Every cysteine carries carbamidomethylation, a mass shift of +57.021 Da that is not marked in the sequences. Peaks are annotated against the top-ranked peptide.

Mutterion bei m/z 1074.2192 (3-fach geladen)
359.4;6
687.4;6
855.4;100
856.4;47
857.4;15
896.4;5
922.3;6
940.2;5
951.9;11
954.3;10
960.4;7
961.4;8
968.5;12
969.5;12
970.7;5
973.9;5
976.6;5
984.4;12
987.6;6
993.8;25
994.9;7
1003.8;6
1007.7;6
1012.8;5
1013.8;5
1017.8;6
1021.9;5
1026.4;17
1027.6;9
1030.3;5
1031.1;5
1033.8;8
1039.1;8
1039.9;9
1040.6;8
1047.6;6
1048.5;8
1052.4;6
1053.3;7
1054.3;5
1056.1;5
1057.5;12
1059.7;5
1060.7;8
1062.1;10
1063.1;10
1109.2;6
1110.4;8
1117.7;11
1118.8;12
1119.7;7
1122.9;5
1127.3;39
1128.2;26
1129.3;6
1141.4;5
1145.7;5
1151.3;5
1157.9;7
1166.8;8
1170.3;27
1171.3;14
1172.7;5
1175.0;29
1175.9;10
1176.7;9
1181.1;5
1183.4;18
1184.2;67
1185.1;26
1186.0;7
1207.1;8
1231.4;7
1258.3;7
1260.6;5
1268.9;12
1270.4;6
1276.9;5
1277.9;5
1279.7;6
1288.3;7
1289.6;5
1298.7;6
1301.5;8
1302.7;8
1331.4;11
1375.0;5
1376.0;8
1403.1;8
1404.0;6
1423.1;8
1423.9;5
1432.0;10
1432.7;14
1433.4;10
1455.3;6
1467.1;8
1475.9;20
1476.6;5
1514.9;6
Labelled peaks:
359.4 → y3
687.4 → y6
855.4 → y8
968.5 → y9
1301.5 → y12
1432.7 → y13
1026.4 → b20++
1127.3 → b22++
1183.4 → b23++
1432.0 → b28++
856.4 → y8 isotope
1302.7 → y12 isotope
First choice: LHLGILGPLTSNTGAVEDMMSDIPASQISPR
Posterior probability: 0.90
Close rivals: none
PTMs: none; Elemental formula: C138H230N38O46S2; Cleavages seen: 7 of 30; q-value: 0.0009; Protein match: Receptor ligand binding region domain-containing protein (A0A8W8KBL8); Taxon: Magallana gigas; Measured neutral mass: 3219.636 Da

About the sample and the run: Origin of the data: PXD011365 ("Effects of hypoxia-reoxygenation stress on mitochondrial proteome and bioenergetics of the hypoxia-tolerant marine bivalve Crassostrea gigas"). Origin (species): Magallana gigas. Experimental condition: material: gill mitochondria; extract: phosphoprotein-enriched mitochondrial proteins. Digestion was done with trypsin. The fragment scans are low resolution (about ±0.5 m/z).